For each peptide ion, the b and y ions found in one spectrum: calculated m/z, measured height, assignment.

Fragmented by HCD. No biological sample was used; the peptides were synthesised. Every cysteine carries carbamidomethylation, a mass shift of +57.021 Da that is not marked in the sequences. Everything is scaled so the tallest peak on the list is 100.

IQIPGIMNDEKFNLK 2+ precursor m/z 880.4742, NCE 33
147.113 8 y1
242.150 100 b2
260.197 4 y2
355.234 7 b3
374.240 3 y3
509.308 1 b5
521.308 3 y4
649.403 4 y5
654.834 2 y11^2
703.361 37 y12^2
759.903 7 y13^2
778.446 5 y6
893.473 3 y7
1007.516 4 y8
1138.556 8 y9
1251.640 1 y10
1308.662 3 y11
1405.714 34 y12
1518.798 3 y13

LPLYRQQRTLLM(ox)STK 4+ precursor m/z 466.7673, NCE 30
147.113 6 y1
211.144 3 b2
248.160 2 y2
335.193 2 y3
423.919 1 b10^3
514.280 10 y12^3
551.975 30 y13^3
584.326 100 y14^3
635.375 3 b10^2
770.917 2 y12^2

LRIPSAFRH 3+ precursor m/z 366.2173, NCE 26
156.077 54 y1
192.142 3 b3^2
230.127 16 y3^2
240.668 7 b4^2
265.645 19 y4^2
270.192 40 b2
284.184 8 b5^2
312.178 16 y2
357.688 17 y6^2
383.277 100 b3
459.246 77 y3
471.288 33 b8^2
492.280 17 y8^2
530.283 66 y4
567.361 41 b5
617.315 57 y5
638.398 14 b6
714.368 3 y6
785.467 4 b7

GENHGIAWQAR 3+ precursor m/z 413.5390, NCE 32
175.119 31 y1
187.071 6 b2
246.156 43 y2
280.651 4 y4^2
340.162 6 b7^2
374.215 100 y3
433.201 1 b8^2
438.173 7 b4
469.751 4 y8^2
495.195 28 b5
526.773 2 y9^2
560.294 67 y4
608.279 29 b6
631.331 38 y5
679.316 31 b7
744.415 3 y6
801.437 10 y7
865.395 1 b8

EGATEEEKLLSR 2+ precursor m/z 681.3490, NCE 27
175.119 30 y1
187.071 20 b2
258.108 14 b3
262.151 47 y2
359.156 7 b4
375.235 47 y3
437.753 4 y7^2
488.199 14 b5
488.319 65 y4
502.275 7 y8^2
552.798 100 y9^2
588.317 51 y10^2
616.414 54 y5
616.828 89 y11^2
745.457 54 y6
746.284 7 b7
874.499 78 y7
987.463 20 b9
1003.542 69 y8
1100.547 7 b10
1104.589 42 y9
1175.627 5 y10

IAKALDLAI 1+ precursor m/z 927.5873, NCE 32
185.128 9 b2
203.139 2 y2
313.223 23 b3
384.261 65 b4
497.345 46 b5
612.372 100 b6
725.456 53 b7
743.466 18 y7
796.493 48 b8
814.503 7 y8

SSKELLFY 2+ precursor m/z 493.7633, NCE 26
175.071 3 b2
182.081 100 y1
303.166 2 b3
329.150 53 y2
329.692 2 b6^2
403.226 3 b7^2
432.209 6 b4
442.234 2 y3
545.293 20 b5
658.377 81 b6
805.445 59 b7
812.455 8 y6
899.487 3 y7

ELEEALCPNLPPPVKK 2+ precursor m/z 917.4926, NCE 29
147.113 4 y1
243.134 11 b2
275.208 5 y2
372.177 8 b3
471.329 8 y4
495.311 4 y9^2
501.219 6 b4
568.382 22 y5
572.256 24 b5
575.326 6 y10^2
631.868 2 y11^2
665.434 98 y6
685.340 16 b6
731.908 8 y13^2
778.519 5 y7
796.429 11 y14^2
845.371 10 b7
852.971 4 y15^2
892.561 3 y8
989.614 100 y9
1056.467 2 b9
1149.645 61 y10
1169.551 9 b10
1262.729 32 y11
1333.766 17 y12
1363.656 2 b12
1462.809 8 y13
1591.851 4 y14

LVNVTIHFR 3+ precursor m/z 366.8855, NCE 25
175.119 9 y1
213.160 13 b2
230.127 8 y3^2
286.669 5 y4^2
322.187 12 y2
327.203 2 b3
337.193 15 y5^2
386.727 13 y6^2
443.748 23 y7^2
459.246 35 y3
493.283 10 y8^2
572.330 26 y4
673.378 100 y5
772.446 17 y6
886.489 7 y7

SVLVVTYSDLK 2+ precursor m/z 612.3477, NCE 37
147.113 12 y1
187.108 100 b2
260.197 32 y2
300.192 70 b3
375.224 13 y3
399.260 9 b4
462.256 24 y4
625.319 24 y5
726.367 41 y6
825.435 55 y7
924.504 23 y8
1037.588 14 y9

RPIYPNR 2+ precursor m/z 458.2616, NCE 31
175.119 100 y1
367.245 9 b3
380.211 11 y6^2
386.215 12 y3
530.309 34 b4
549.278 16 y4
662.362 9 y5
741.404 32 b6
759.415 79 y6

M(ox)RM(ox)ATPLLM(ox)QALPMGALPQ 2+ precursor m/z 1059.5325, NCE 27
147.076 7 y1
244.129 100 y2
357.213 12 y3
522.216 2 b4
611.293 2 b10^2
623.264 14 b5
646.812 9 b11^2
703.354 4 b12^2
713.365 14 y7
817.400 3 b14^2
833.401 4 b7
845.911 4 b15^2
881.430 21 b16^2
937.972 15 b17^2
946.485 7 b8
986.015 2 y18^2
986.498 2 b18^2
1093.520 3 b9
1292.616 4 b11
1405.700 24 b12
1495.801 3 y14
1633.793 4 b14
1761.852 6 b16
1874.936 26 b17

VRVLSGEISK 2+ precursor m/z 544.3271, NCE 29
147.113 33 y1
234.145 67 y2
256.177 4 b2
347.229 19 y3
371.216 6 b7^2
468.329 5 b4
471.274 6 b9^2
533.293 3 y5
555.361 3 b5
612.383 6 b6
620.325 5 y6
733.409 4 y7
741.425 100 b7
832.477 10 y8
854.509 64 b8
941.541 34 b9